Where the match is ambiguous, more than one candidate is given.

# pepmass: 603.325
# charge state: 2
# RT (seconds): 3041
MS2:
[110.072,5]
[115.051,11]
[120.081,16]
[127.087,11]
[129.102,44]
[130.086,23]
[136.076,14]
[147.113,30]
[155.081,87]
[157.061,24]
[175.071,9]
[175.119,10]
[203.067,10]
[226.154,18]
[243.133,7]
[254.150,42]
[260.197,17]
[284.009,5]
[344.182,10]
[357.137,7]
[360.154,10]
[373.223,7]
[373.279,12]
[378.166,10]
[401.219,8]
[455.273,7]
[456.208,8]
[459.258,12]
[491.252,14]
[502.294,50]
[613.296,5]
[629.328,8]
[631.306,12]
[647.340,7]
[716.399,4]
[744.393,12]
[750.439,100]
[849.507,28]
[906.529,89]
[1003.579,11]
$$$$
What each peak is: 147.113 y1, 260.197 y2, 373.279 y3, 750.439 y6, 849.507 y7, 906.529 y8, 1003.579 y9, 502.294 y9^2, 203.067 b2, 357.137 b4, 456.208 b5, 129.102 y1-H2O, 130.086 y1-NH3, 175.071 a2, 127.087 internal PG-CO, 155.081 internal PG, 243.133 internal EL, 254.150 internal PGV, 344.182 internal TEL, 360.154 internal FTE-H2O, 378.166 internal FTE, 401.219 internal PGVF, 491.252 internal FTEL, 631.306 internal PGVFTE, 120.081 imm. F
Hits:
* SDPGVFTELIK (confidence 99%)
Theoretical neutral mass: 1204.6340 Da | Explained intensity: 82% | Backbone bonds with an ion: 7 of 10 | Observed mass: 1204.635 Da | Stretches of unproven order: S1-D2, F6-E8

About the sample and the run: The sample is from Homo sapiens. Frag. method: HCD.